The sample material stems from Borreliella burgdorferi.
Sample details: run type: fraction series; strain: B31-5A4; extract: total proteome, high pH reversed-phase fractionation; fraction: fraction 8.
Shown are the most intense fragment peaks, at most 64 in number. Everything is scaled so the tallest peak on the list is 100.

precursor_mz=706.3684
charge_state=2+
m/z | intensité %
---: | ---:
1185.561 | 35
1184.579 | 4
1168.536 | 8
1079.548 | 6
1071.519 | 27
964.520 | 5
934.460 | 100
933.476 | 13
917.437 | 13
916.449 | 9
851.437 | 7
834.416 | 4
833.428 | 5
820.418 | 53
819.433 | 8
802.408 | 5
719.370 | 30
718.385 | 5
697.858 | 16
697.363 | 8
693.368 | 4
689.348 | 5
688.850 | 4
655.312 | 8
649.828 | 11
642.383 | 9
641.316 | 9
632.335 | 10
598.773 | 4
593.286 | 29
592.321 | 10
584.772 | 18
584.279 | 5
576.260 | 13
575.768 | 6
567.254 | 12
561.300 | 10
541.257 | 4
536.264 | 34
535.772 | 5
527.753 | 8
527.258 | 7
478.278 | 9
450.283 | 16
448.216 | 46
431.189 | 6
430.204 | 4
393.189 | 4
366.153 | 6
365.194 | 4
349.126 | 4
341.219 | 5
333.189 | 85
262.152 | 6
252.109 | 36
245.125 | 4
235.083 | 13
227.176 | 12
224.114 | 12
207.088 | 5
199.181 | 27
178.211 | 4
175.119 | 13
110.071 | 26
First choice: IINHNTSAIN[Deamidated]ASR
Estimated probability: 0.99
PTMs: deamidation on N10
Chemical formula: C58H98N20O21
Monoisotopic mass: 1410.7215 Da
Residues the ladder does not order: none
Interpreted peaks: {"175.119": "y(1)", "262.152": "y(2)", "333.189": "y(3)", "448.216": "y(4)", "561.300": "y(5)", "632.335": "y(6)", "719.370": "y(7)", "820.418": "y(8)", "934.460": "y(9)", "1071.519": "y(10)", "536.264": "y(10) 2+", "1185.561": "y(11)", "593.286": "y(11) 2+", "649.828": "y(12) 2+", "227.176": "b(2)", "341.219": "b(3)", "478.278": "b(4)", "592.321": "b(5)", "693.368": "b(6)", "851.437": "b(8)", "964.520": "b(9)", "1079.548": "b(10)", "245.125": "y(2)-NH3", "430.204": "y(4)-H2O", "431.189": "y(4)-NH3", "802.408": "y(8)-H2O", "916.449": "y(9)-H2O", "917.437": "y(9)-NH3", "527.258": "y(10)-H2O 2+", "527.753": "y(10)-NH3 2+", "1168.536": "y(11)-NH3", "584.279": "y(11)-H2O 2+", "584.772": "y(11)-NH3 2+", "641.316": "y(12)-NH3 2+", "833.428": "b(8)-H2O", "834.416": "b(8)-NH3", "199.181": "a(2)", "450.283": "a(4)", "697.363": "precursor-H2O 2+", "697.858": "precursor-NH3 2+", "224.114": "internal NH-CO", "252.109": "internal NH", "365.194": "internal INH", "366.153": "internal NHN", "110.071": "imm(H)"}